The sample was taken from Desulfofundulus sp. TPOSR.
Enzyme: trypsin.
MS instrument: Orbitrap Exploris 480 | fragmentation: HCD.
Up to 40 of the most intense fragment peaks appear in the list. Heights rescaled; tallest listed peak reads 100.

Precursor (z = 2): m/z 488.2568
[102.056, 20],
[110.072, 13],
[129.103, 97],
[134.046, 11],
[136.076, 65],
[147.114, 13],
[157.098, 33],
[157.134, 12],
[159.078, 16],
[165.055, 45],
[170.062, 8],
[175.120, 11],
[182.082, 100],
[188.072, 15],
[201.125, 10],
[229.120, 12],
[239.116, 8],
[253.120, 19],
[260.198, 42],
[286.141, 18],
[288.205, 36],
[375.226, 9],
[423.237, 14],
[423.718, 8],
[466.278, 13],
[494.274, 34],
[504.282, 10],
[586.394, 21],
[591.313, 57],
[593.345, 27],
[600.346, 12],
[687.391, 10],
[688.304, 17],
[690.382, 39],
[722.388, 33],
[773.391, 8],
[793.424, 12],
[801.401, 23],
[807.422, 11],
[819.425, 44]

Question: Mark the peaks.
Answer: 175.120 = y1+ | 288.205 = y2+ | 504.282 = y4+ | 591.313 = y5+ | 690.382 = y6+ | 819.425 = y7+ | 157.098 = b2+ | 286.141 = b3+ | 801.401 = b8+ | 129.103 = a2+ | 102.056 = imm(E)

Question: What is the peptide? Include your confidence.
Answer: GVEVSTDLR
Estimated probability: 90%
Alternative assignments: none

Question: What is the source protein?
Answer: Ribosome-binding factor A (rbfA, A0A6N7IQW3, Desulfofundulus thermobenzoicus), residues 36 to 44; the same sequence is also encoded elsewhere (other genes: 1).